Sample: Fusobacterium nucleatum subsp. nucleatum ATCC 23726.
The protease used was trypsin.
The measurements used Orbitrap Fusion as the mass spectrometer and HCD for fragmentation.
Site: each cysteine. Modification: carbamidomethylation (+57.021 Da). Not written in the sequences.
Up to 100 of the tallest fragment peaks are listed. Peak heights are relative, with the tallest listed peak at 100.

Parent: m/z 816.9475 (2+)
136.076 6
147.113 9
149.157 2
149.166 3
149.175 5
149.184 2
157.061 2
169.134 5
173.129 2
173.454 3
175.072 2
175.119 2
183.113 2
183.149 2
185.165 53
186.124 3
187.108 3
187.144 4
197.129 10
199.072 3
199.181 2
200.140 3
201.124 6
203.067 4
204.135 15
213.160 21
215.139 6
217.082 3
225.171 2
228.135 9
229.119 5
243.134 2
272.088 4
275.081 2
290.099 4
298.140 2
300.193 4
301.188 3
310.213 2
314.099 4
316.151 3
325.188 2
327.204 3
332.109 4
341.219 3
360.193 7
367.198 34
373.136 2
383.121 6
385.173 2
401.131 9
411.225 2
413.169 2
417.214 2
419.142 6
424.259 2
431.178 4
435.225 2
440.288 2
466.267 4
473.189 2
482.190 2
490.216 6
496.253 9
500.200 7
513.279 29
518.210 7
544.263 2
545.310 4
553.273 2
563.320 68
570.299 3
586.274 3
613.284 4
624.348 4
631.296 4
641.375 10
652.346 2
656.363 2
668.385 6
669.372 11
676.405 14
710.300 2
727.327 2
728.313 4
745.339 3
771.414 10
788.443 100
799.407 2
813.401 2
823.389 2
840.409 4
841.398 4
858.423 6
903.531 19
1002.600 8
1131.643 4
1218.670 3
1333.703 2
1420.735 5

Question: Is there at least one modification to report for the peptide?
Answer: Yes, the peptide is modified: deamidation on N4.

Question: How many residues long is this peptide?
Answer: Its length is 15 residues.

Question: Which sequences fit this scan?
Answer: IVSN[+0.9840]SEVLNLPVYGK (almost certain)

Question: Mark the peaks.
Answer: y5 (563.320), a2 (185.165), y3 (367.198), b2 (213.160), y8 (903.531), y2 (204.135), y6 (676.405), y1 (147.113), y9 (1002.600), internal PVY (360.193), internal SN[+0.9840]SE (419.142), Imm-Y (136.076), y13 (1420.735), internal N[+0.9840]SE (332.109), b6-18 (613.284), b3 (300.193), y10 (1131.643), internal N[+0.9840]SE-18 (314.099), internal SN[+0.9840]S (290.099), internal SN[+0.9840]S-18 (272.088), b6 (631.296), y4 (466.267), internal N[+0.9840]SEV (431.178), y11 (1218.670), internal LNL (341.219), y2-17 (187.108), internal VLN (327.204), internal SEV (316.151), y2-18 (186.124), internal NLP (325.188), internal PVYG (417.214), internal LPV (310.213), y12 (1333.703), internal VLNL (440.288), internal SEV-18 (298.140), internal NLPV (424.259)

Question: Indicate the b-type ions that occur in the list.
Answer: b2, b3 and b6.

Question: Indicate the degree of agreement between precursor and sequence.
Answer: Theory gives m/z 816.9458; the error is then +2.1 ppm.